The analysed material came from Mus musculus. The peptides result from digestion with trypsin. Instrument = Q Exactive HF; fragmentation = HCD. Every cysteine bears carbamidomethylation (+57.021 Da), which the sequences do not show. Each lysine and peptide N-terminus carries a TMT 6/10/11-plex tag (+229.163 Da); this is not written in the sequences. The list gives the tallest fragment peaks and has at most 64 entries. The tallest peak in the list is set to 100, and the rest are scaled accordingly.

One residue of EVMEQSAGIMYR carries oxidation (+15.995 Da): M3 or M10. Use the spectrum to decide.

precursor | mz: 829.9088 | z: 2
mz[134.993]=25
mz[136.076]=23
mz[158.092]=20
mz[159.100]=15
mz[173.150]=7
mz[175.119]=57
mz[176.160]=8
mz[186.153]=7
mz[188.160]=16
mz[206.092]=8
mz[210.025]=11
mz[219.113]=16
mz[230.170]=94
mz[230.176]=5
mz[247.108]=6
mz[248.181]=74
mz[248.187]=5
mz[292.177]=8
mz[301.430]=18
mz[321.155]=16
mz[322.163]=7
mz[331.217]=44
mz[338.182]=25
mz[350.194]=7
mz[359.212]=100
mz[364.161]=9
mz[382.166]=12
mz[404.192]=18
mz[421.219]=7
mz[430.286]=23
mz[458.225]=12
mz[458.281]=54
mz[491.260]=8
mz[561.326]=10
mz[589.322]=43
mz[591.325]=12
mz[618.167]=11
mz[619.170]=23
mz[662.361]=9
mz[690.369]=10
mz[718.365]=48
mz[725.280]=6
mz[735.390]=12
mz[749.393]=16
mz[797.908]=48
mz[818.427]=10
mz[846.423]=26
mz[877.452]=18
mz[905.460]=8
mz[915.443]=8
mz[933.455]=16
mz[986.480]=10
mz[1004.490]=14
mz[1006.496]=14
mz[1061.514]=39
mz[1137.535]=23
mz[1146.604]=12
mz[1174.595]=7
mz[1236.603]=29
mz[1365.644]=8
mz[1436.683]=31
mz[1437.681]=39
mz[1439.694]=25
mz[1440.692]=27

Evidence: b3+ at 589.322, b4+ at 718.365 and b8+ at 1061.514. Fits M10. Does not fit M3. The site is M10, that is, EVMEQSAGIM[Oxidation]YR.

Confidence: near certain
Assignments: 175.119 (y1+), 338.182 (y2+), 359.212 (b1+), 458.281 (b2+), 589.322 (b3+), 718.365 (b4+), 846.423 (b5+), 933.455 (b6+), 1004.490 (b7+), 1061.514 (b8+), 1174.595 (b9+), 158.092 (y1-NH3+), 321.155 (y2-NH3+), 421.219 (y3-CH4SO+), 591.325 (y5-CH4SO+), 662.361 (y6-CH4SO+), 749.393 (y7-CH4SO+), 877.452 (y8-CH4SO+), 1006.496 (y9-CH4SO+), 1137.535 (y10-CH4SO+), 1236.603 (y11-CH4SO+), 915.443 (b6-H2O+), 986.480 (b7-H2O+), 331.217 (a1+), 430.286 (a2+), 561.326 (a3+), 690.369 (a4+), 818.427 (a5+), 905.460 (a6+), 1146.604 (a9+), 797.908 (precursor-CH4SO++), 136.076 (immonium Y), 230.170 (tag ion)